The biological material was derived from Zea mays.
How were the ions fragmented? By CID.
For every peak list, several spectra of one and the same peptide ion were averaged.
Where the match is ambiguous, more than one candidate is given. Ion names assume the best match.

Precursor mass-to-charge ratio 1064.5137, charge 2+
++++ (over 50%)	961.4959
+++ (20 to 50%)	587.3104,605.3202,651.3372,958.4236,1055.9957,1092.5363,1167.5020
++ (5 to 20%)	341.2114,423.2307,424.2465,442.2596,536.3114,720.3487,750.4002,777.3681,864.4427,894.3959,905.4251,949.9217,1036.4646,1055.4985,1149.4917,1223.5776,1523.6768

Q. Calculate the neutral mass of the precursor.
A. Neutral mass: 2127.013 Da; formula: (m/z − 1.00728) × 2.

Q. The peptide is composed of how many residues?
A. It contains 18 residues.

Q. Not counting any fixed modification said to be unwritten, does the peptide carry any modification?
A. Yes; deamidation on N6.

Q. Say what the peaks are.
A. 423.2307 is y_3 +TFR, 536.3114 is y_4 +L, 651.3372 is y_5 +D, 750.4002 is y_6 +V, 864.4427 is y_7 +N, 961.4959 is y_8 +P, 1092.5363 is y_9 +M, 1223.5776 is y_10 +M, 1523.6768 is y_13 +N(deam)GQ, 894.3959 is y_15²⁺ +TY, 958.4236 is y_16²⁺ +Q, 341.2114 is b_3 +VLQ, 442.2596 is b_4 +T, 605.3202 is b_5 +Y, 720.3487 is b_6 +N(deam), 777.3681 is b_7 +G, 905.4251 is b_8 +Q, 1036.4646 is b_9 +M, 1167.5020 is b_10 +M, 424.2465 is b_4-H2O, 587.3104 is b_5-H2O, 1149.4917 is b_10-H2O, 1055.4985 is parent-H2O²⁺, 1055.9957 is parent-NH3²⁺

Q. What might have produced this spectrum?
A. {"VLQTYN(deam)GQMMPNVDLTFR": "very strong, 99%"}